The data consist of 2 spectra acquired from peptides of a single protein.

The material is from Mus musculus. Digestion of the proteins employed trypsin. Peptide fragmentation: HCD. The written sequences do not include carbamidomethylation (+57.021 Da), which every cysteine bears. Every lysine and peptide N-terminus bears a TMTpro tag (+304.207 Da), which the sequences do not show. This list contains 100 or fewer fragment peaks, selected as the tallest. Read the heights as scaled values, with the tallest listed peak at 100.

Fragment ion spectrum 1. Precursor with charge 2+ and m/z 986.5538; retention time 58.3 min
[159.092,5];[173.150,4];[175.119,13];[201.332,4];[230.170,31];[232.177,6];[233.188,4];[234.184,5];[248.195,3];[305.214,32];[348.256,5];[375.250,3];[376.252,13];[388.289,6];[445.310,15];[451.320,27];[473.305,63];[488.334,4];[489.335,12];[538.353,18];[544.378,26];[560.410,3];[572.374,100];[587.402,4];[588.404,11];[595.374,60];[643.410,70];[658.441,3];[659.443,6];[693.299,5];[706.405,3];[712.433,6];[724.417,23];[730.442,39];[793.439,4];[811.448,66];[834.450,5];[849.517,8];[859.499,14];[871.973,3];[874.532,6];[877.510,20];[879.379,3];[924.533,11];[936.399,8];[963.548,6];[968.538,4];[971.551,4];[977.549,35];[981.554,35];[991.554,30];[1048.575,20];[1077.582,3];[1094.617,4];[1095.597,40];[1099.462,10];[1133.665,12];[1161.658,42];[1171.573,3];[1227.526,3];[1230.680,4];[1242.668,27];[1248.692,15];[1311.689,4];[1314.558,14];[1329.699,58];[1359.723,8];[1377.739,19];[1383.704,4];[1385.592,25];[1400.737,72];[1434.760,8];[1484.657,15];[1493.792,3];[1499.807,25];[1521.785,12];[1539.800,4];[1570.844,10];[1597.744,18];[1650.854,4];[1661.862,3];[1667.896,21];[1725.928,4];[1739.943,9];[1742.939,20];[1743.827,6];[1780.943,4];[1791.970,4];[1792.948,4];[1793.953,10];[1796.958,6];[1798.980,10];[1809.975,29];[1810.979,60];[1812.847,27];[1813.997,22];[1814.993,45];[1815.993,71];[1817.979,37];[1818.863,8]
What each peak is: y1 +K 451.320 | y2 +S 538.353 | y3 +G 595.374 | y4 +E 724.417 | y5 +S 811.448 | y6 +L 924.533 | y7 +G 981.554 | y8 +N 1095.597 | y9 +F 1242.668 | y10 +S 1329.699 | y11 +A 1400.737 | y12 +V 1499.807 | y13 +A 1570.844 | b2 +PA 473.305 | b3 +V 572.374 | b4 +A 643.410 | b5 +S 730.442 | b6 +F 877.510 | b7 +N 991.554 | b8 +G 1048.575 | b9 +L 1161.658 | b10 +S 1248.692 | b11 +E 1377.739 | b12 +G 1434.760 | b13 +S 1521.785 | y4-H2O 706.405 | y5-H2O 793.439 | y7-H2O 963.548 | y8-H2O 1077.582 | y10-H2O 1311.689 | y11-NH3 1383.704 | b5-H2O 712.433 | b6-H2O 859.499 | b10-H2O 1230.680 | b11-H2O 1359.723 | a2 445.310 | a3 544.378 | a6 849.517 | a9 1133.665 | a13 1493.792 | p-H2O²⁺ 977.549 | cleaved tag 305.214
Possible sequences:
- PAVASFNGLSEGSK [99%]

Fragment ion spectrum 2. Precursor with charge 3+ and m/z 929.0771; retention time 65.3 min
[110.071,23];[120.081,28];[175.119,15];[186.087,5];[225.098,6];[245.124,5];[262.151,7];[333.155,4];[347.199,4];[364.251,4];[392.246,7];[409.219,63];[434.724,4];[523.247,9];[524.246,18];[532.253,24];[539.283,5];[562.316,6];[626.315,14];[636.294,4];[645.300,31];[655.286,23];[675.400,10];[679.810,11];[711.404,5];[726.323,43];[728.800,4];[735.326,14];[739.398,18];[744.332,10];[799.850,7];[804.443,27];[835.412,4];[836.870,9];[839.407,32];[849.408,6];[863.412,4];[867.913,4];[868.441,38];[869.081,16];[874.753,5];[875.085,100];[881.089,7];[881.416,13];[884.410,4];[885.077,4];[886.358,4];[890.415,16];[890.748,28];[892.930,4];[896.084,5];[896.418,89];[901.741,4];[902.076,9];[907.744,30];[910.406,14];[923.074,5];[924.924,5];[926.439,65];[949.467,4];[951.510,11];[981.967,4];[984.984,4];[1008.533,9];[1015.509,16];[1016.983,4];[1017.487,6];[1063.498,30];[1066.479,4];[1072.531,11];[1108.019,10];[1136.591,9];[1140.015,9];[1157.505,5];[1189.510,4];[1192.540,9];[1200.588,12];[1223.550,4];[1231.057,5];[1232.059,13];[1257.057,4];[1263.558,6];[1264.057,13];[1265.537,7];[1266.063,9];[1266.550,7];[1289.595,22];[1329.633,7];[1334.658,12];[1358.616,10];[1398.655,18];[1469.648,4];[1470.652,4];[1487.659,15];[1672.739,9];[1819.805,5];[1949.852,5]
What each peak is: y1 +R 175.119 | y2 +S 262.151 | y3 +F 409.219 | y4 +D 524.246 | y5 +M 655.286 | y6 +A 726.323 | y7 +L 839.407 | y8 +S 926.439 | y9 +H 1063.498 | y9²⁺ 532.253 | y10 +E 1192.540 | y11 +P 1289.595 | y11²⁺ 645.300 | y12²⁺ +S(+79.97) 728.800 | b1 +S 392.246 | b2 +M(+15.99) 539.283 | b3 +S 626.315 | b4 +I 739.398 | b5 +E 868.441 | b6 +F 1015.509 | b7 +G 1072.531 | b8 +Q 1200.588 | b9 +E 1329.633 | y2-NH3 245.124 | y9-H2O²⁺ 523.247 | y11-H2O²⁺ 636.294 | y12-H3PO4 1358.616 | y12-H3PO4²⁺ 679.810 | y13-H3PO4 1487.659 | y13-H3PO4²⁺ 744.332 | y15-H3PO4 1672.739 | y15-H3PO4²⁺ 836.870 | y16-H3PO4 1819.805 | y16-H3PO4²⁺ 910.406 | b3-CH4SO 562.316 | b4-CH4SO 675.400 | b5-CH4SO 804.443 | b6-CH4SO 951.510 | b7-CH4SO 1008.533 | b8-CH4SO 1136.591 | b10-H3PO4 1398.655 | b14-H3PO4²⁺ 924.924 | b16-H3PO4²⁺ 1016.983 | b18-H3PO4²⁺ 1140.015 | b20-H3PO4²⁺ 1257.057 | a1 364.251 | a4 711.404 | p-H3PO4³⁺ 896.418 | p-CH4SO³⁺ 907.744 | p-H2O³⁺ 923.074 | internal-GQ 186.087 | internal-HS 225.098 | internal-FGQ 333.155 | Imm-H 110.071 | Imm-F 120.081 | b16-H3PO4²⁺ M+1 1017.487
Possible sequences:
- SM(+15.99)SIEFGQES(+79.97)PEHSLAMDFSR [99%]

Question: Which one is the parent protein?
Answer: Microtubule-associated protein 1B (Map1b, P14873).